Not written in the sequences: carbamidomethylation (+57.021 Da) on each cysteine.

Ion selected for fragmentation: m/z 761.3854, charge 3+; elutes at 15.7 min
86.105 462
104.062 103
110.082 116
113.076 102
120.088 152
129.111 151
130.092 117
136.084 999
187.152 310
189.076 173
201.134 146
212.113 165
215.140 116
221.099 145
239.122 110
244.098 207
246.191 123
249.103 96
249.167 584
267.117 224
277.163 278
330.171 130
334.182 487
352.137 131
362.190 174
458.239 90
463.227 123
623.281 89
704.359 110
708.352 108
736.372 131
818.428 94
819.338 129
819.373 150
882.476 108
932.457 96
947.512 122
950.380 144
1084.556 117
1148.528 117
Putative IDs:
1. LYGMVTLDQIHEIM[Oxidation]QTFVK: weak, 60%
What each peak is:
m/z 246.191: y2
m/z 249.167: a2
m/z 277.163: b2
m/z 330.171: int. TLD
m/z 334.182: b3
m/z 352.137: int. YGM
m/z 882.476: y7
m/z 947.512: y8-CH4SO

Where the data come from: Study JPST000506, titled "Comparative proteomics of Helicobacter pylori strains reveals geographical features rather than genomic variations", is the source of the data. Recorded for this sample: organism: Helicobacter pylori. Peptides were produced with trypsin as the protease.